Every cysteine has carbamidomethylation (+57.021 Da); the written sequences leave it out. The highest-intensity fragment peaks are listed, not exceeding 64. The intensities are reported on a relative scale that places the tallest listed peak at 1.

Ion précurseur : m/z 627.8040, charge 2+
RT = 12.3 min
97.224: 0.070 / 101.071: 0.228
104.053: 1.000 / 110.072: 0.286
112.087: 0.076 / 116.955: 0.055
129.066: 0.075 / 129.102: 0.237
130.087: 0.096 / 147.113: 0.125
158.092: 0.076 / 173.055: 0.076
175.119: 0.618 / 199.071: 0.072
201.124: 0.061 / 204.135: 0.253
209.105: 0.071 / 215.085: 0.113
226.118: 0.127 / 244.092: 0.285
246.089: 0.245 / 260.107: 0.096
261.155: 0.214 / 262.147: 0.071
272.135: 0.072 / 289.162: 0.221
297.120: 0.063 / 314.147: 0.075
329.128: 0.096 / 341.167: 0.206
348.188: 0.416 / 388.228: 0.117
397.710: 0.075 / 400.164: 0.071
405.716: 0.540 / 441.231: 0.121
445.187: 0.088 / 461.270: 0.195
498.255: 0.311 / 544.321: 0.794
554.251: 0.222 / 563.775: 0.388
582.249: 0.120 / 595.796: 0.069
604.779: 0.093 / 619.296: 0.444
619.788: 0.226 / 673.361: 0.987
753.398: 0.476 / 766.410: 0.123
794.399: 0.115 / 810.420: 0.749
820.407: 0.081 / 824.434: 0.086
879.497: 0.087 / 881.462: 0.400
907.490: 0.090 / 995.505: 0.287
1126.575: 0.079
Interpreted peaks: 175.12 = y_1 +R; 289.16 = y_2 +N; 388.23 = y_3 +V; 544.32 = y_5 +GV; 673.36 = y_6 +E; 810.42 = y_7 +H; 405.72 = y_7++; 881.46 = y_8 +A; 441.23 = y_8++; 995.51 = y_9 +N; 498.26 = y_9++; 563.78 = y_10++ +M; 129.07 = b_2 +GA; 260.11 = b_3 +M; 445.19 = b_5 +NA; 582.25 = b_6 +H; 158.09 = y_1-NH3; 272.14 = y_2-NH3; 101.07 = a_2; 554.25 = a_6; 619.30 = prec-NH3++; 209.11 = internal-AH; 246.09 = internal-MN; 104.05 = M immonium; 110.07 = H immonium; 112.09 = R-NH3 immonium
First choice: GAMNAHEGVVNR
Confidence in the match: near certain
Mods: none
Backbone bonds with an ion: 9 of 11
Species: Myxococcus xanthus

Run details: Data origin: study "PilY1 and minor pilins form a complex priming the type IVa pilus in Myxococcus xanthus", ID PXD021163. The origin of the sample is Myxococcus xanthus DK 1622. Recorded for this sample: strain: DK1622 derivative. Digest: trypsin. Note that the instrument was Q Exactive.